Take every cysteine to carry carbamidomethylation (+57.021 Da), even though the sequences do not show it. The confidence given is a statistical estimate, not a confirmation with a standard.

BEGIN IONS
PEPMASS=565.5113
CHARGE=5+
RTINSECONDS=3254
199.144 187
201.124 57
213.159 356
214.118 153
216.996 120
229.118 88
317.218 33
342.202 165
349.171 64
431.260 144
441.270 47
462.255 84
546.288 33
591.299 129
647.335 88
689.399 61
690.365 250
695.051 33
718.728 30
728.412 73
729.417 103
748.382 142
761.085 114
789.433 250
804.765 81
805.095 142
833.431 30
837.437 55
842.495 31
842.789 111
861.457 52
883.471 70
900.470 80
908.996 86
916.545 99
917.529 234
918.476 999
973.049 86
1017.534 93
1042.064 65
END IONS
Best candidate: VVVNMGAAHKNQAYRPLLLTTDNGIK (fairly high)
Modifications: none
Molecular formula: C124H207N37O36S
Cleavages seen: 10 of 25
Stretches of unproven order: V3-N4, G6-H9, N11-L19, G24-K26
Peak identities:
199.144 b2
317.218 y3
431.260 y4
546.288 y5
647.335 y6
748.382 y7
761.085 y21³⁺
804.765 y22³⁺
805.095 y22³⁺+i
908.996 y16²⁺
973.049 y17²⁺

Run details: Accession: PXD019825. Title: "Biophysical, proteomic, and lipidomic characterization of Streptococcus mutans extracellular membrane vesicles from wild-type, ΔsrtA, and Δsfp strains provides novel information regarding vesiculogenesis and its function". The sample was sourced from Streptococcus mutans serotype C. Conditions of this sample: material: cytoplasmic membrane; medium: Terleckyj defined medium; genotype: srtA deletion. The proteins were cleaved with trypsin. MS used: Q Exactive HF.